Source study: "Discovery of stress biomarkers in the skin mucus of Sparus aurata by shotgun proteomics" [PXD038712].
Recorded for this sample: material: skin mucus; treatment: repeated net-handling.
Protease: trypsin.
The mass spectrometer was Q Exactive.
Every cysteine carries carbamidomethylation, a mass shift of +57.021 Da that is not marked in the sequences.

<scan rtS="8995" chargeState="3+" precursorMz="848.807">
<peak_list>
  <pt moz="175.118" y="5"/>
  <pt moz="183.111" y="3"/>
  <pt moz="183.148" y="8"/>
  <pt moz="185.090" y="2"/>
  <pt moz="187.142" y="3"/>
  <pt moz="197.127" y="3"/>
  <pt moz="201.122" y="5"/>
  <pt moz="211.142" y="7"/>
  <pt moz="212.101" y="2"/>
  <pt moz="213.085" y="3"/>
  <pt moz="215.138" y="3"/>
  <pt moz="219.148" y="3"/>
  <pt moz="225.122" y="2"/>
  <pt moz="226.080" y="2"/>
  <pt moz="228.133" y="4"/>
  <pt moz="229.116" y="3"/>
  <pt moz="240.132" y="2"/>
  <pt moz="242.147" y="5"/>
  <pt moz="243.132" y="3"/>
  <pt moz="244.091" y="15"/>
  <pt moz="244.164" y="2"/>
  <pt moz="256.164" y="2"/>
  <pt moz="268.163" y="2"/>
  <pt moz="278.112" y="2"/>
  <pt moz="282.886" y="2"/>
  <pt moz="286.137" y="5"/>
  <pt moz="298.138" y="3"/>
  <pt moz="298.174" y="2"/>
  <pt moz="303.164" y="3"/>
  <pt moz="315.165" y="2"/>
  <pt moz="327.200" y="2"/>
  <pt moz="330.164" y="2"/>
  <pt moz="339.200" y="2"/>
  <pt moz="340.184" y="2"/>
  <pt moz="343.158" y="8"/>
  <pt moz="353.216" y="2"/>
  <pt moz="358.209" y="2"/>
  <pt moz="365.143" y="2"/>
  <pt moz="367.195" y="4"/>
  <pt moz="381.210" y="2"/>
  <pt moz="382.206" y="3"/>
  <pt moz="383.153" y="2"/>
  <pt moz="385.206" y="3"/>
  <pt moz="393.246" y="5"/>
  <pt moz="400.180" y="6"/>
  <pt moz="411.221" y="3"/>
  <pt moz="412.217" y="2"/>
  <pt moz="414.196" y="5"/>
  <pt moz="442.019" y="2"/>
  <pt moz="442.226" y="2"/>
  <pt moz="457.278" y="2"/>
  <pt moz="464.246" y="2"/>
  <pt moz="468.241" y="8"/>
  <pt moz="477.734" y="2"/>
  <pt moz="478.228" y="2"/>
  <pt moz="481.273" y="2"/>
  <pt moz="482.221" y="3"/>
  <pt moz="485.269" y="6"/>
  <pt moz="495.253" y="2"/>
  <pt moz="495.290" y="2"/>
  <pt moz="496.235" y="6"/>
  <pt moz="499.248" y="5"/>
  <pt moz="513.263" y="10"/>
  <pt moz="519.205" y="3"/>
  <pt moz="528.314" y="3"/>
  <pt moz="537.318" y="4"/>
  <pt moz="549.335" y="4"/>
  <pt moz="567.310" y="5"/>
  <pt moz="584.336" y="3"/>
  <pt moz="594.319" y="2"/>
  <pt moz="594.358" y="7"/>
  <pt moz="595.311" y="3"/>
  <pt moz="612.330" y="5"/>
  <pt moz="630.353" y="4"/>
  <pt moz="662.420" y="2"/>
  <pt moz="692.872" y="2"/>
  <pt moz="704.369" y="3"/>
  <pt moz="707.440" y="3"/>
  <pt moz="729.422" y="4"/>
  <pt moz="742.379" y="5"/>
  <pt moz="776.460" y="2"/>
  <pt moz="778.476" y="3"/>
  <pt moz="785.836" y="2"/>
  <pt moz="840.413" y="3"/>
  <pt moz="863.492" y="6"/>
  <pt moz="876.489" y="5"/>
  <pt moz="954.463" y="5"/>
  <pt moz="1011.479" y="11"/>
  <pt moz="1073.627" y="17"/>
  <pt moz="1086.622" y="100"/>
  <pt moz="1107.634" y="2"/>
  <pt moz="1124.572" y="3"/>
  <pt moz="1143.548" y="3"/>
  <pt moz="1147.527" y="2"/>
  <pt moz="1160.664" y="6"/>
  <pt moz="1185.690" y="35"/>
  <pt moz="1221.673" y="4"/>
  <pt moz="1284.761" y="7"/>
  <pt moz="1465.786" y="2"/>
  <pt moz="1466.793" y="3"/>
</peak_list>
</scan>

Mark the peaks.
y3 +FVK = 393.246; y3^2 = 197.127; y5 +GV = 549.335; y6 +I = 662.420; y7 +N = 776.460; y8 +S = 863.492; y10 +PL = 1073.627; y10^2 = 537.318; y11 +S = 1160.664; b2 +LP = 211.142; b4 +NG = 382.206; b5 +L = 495.290; b6 +V = 594.358; b7 +I = 707.440; b8 +A = 778.476; b11 +SLE = 1107.634; b12 +N = 1221.673; y10-18^2 = 528.314; a2 = 183.148

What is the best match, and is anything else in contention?
LPNGLVIASLENYSPLSNIGVFVK, 99%
Likely interfering peptide: DGNLEDFPYEELLGPDFGYVTR/3 at m/z 849.40, with y1 = 175.118; b4 = 400.180; y5 = 595.311; y6 = 742.379; y8 = 954.463; y9 = 1011.479; y10 = 1124.572